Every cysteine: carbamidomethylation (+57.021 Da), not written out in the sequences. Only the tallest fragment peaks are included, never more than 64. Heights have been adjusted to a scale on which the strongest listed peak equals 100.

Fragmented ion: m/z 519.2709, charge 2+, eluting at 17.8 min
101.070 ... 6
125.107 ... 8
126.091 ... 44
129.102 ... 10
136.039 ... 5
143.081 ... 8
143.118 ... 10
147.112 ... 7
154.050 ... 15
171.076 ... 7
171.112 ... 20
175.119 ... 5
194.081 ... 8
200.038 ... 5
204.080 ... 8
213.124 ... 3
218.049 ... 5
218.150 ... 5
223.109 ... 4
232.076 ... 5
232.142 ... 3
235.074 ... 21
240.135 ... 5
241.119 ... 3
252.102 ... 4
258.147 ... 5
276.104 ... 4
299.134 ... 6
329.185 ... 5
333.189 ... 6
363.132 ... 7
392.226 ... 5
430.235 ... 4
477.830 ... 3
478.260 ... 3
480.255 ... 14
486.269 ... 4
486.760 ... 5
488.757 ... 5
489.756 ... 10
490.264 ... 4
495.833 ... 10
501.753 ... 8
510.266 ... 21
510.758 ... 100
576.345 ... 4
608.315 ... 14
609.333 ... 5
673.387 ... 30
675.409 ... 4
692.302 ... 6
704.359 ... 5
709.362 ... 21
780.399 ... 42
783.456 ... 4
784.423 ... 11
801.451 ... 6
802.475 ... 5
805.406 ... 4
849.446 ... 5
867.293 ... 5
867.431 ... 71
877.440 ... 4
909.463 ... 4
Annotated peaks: 101.070 Q immonium | 143.118 a1 | 171.112 b1 | 175.119 y1 | 232.142 y2 | 240.135 b2-H2O | 241.119 b2-NH3 | 258.147 b2 | 329.185 b3 | 333.189 y3 | 430.235 b4 | 480.255 y4 | 510.266 p-H2O++ | 510.758 p-NH3++ | 608.315 y5 | 709.362 y6 | 780.399 y7 | 867.431 y8
ID: (ac)-KSATQFTGR
Estimated confidence: 0.99
Competing matches: none
PTMs: acetylation on the N-terminus
Formula: C44H72N14O15
Precursor error: -2.8 ppm
Protein: NAD(P)H-hydrate epimerase (NAXE, Q8NCW5)
Precursor neutral mass: 1036.527 Da
Residues the ladder does not order: none

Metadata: The sample was sourced from Homo sapiens. The peptides come from proteins digested with trypsin. The peptide ions were fragmented by HCD.